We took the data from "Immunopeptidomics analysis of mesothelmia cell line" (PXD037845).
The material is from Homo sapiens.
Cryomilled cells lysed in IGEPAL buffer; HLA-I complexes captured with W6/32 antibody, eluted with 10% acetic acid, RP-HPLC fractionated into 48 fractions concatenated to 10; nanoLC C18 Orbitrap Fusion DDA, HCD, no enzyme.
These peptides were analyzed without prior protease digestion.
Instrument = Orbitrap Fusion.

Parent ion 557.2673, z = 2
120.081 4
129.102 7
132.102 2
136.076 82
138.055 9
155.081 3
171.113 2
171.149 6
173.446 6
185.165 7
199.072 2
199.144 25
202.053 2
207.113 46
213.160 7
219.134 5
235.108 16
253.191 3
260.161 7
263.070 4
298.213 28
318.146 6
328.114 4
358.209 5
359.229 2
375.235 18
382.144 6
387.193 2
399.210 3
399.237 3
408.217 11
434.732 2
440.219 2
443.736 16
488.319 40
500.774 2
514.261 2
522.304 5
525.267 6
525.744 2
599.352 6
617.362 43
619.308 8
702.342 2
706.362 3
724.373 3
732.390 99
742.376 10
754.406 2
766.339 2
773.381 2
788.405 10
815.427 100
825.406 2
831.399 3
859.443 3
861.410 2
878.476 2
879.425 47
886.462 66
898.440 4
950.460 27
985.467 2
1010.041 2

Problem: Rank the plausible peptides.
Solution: YAM(ox)DELRSL
ID confidence: 0.99

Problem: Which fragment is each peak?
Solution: 132.102 [y1] | 136.076 [imm Y] | 207.113 [a2] | 219.134 [y2] | 235.108 [b2] | 263.070 [M(ox)D internal] | 318.146 [b3-CH4SO] | 358.209 [y3-NH3] | 375.235 [y3] | 382.144 [b3] | 399.237 [ELR internal] | 408.217 [y7-CH4SO++] | 440.219 [y7++] | 488.319 [y4] | 514.261 [DELR internal] | 525.267 [precursor-CH4SO++] | 599.352 [y5-H2O] | 617.362 [y5] | 732.390 [y6] | 815.427 [y7-CH4SO] | 831.399 [b7-CH4SO] | 861.410 [y7-H2O] | 879.425 [y7] | 886.462 [y8-CH4SO] | 950.460 [y8]

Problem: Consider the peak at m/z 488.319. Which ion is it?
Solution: The peak at m/z 488.319 comes from y4, that is, the last 4 residues (LRSL), charge 1+.

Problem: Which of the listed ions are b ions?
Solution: b2 and b3.

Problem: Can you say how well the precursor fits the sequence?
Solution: The deviation from the calculated m/z of 557.2659 is +2.5 ppm.